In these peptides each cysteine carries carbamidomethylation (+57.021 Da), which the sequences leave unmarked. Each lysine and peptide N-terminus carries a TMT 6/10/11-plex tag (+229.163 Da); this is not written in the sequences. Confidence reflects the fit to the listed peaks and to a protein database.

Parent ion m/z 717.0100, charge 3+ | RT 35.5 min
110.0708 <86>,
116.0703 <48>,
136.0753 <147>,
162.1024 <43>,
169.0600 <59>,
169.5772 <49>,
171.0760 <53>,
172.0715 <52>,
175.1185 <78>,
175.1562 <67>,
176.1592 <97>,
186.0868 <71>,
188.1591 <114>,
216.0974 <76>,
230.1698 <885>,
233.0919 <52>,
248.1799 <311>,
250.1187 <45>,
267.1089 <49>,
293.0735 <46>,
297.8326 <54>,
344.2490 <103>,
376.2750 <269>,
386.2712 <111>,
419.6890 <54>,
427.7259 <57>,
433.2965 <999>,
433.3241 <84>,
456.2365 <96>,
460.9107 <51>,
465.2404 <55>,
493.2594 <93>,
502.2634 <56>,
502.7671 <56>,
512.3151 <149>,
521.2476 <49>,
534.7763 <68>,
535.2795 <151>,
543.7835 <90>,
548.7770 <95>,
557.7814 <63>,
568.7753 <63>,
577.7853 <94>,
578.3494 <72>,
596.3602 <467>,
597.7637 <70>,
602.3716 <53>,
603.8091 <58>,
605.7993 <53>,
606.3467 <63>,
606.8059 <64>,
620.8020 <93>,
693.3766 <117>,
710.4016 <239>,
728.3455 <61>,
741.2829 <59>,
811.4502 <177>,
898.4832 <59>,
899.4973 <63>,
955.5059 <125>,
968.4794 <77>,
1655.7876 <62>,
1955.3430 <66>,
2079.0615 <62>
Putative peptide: RGS[Phospho]GGGGGGGGQGSTNYGK 99%
PTMs: phosphorylation on S3
Matched intensity: 61%
Bonds covered: 9 of 18
Protein: Isoform 3 of Heterogeneous nuclear ribonucleoprotein A/B (HNRNPAB, Q99729-3)
Protein's organism: Homo sapiens
Observed mass: 2148.008 Da
Identified fragments:
433.2965: y2
230.1698: cleaved tag
596.3602: y3
376.2750: y1
710.4016: y4
811.4502: y5
512.3151: b3-H3PO4
136.0753: Y immonium
955.5059: y7
693.3766: y4-NH3
386.2712: b1
456.2365: b10-H3PO4++
548.7770: b12-H3PO4++
620.8020: b14-H3PO4++
968.4794: b11-H3PO4
216.0974: int. TN
578.3494: y3-H2O
186.0868: int. GQ
597.7637: b12++
728.3455: b16-H3PO4++
898.4832: y6
427.7259: b9-H3PO4++
419.6890: b7++
172.0715: int. GGG

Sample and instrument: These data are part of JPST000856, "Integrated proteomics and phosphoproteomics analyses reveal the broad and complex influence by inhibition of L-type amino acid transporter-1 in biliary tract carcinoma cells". Sample origin: Homo sapiens. Recorded for this sample: strain: KKU-213; material: biliary tract cancer cells; extract: IMAC phosphopeptide enrichment. Digest: trypsin. Instrument = Q Exactive.